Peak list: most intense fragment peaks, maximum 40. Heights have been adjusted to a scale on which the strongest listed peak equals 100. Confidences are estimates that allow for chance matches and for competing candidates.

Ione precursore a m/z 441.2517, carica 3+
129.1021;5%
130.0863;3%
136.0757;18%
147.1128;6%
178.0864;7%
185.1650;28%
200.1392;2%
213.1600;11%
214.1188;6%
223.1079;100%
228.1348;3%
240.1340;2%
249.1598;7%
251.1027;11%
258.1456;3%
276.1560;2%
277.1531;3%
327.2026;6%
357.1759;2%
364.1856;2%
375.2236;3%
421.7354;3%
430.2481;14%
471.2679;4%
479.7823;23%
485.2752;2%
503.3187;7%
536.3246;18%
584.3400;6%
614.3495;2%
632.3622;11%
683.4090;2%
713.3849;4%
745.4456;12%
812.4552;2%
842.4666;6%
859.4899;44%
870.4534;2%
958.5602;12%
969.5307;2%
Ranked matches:
  SYIVNLEKVEK, probability 99%
Modified residues: none
Elemental formula: C60H100N14O19
Calculated monoisotopic mass: 1320.7289 Da
Mass error: +3.3 ppm
Cleavages seen: 9 of 10
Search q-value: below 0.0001
Protein match: Two component transcriptional regulator, LytTR family (Celly_0312, F0RHN8)
Residues: 190-200
Protein's organism: Cellulophaga lytica
Measured neutral mass: 1320.733 Da
Order taken from the database: S1-Y2
Assignments: y1-H2O (129.1021) | y1-NH3 (130.0863) | imm Y (136.0757) | y1 (147.1128) | internal-IV-CO (185.1650) | internal-NL-CO (200.1392) | internal-IV (213.1600) | internal-VN (214.1188) | a2 (223.1079) | internal-NL (228.1348) | internal-YI-CO (249.1598) | b2 (251.1027) | y2-H2O (258.1456) | y2 (276.1560) | internal-YI (277.1531) | internal-IVN (327.2026) | internal-NLE (357.1759) | b3 (364.1856) | y3 (375.2236) | y7-NH3++ (421.7354) | y7++ (430.2481) | y8-NH3++ (471.2679) | y8++ (479.7823) | internal-NLEK (485.2752) | y4 (503.3187) | y9++ (536.3246) | y5-H2O (614.3495) | y5 (632.3622) | y6 (745.4456) | y7-NH3 (842.4666) | y7 (859.4899) | y8 (958.5602)

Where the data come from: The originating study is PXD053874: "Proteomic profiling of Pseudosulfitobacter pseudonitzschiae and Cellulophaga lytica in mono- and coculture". Organisms in this study: Cellulophaga lytica and Pseudosulfitobacter pseudonitzschiae. Sample conditions: material: cells from agar colonies; medium: RMAR agar (1.2% agar). The protease used was trypsin. Fragment spectra were generated by HCD and measured on Orbitrap Exploris 480.